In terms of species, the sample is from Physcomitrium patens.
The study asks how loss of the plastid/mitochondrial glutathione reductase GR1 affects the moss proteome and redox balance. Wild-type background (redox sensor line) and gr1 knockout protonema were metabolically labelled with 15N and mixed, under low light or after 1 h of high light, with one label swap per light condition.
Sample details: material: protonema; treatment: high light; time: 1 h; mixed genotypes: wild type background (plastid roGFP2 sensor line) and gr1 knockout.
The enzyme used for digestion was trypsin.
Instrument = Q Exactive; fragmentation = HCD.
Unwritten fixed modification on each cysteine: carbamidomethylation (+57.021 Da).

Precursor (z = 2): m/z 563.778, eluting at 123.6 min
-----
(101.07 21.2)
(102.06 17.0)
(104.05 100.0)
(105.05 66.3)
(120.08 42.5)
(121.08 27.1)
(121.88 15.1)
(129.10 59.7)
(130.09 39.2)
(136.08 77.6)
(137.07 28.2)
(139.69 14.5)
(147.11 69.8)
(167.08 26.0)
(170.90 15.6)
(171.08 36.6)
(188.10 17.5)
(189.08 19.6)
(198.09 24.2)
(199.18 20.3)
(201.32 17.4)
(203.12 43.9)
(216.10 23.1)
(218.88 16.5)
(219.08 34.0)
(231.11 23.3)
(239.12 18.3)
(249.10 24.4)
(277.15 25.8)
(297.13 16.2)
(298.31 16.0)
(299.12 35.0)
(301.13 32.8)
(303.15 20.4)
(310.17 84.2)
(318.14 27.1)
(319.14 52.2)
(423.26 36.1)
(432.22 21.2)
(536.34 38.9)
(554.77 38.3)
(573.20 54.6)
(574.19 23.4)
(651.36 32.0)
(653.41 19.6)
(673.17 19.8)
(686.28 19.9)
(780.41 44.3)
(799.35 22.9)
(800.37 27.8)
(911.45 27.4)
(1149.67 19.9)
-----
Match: QSMEDLLYK
Match probability: 99%
Competing matches: none in contention
Modified residues: none | Theoretical neutral mass: 1125.5376 Da | Bond coverage: 7 of 8 | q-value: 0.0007 | Precursor neutral mass: 1125.541 Da | Order not shown by the fragments: Q1-S2
Fragment matches: 101.07 = a1+, 102.06 = E immonium, 104.05 = M immonium, 129.10 = y1-H2O+, 130.09 = y1-NH3+, 136.08 = Y immonium, 147.11 = y1+, 188.10 = a2+, 198.09 = b2-H2O+, 216.10 = b2+, 219.08 = SM internal, 277.15 = LY internal, 310.17 = y2+, 319.14 = a3+, 423.26 = y3+, 536.34 = y4+, 554.77 = p-H2O++, 573.20 = b5-H2O+, 574.19 = b5-NH3+, 651.36 = y5+, 686.28 = b6-H2O+, 780.41 = y6+, 799.35 = b7-H2O+, 911.45 = y7+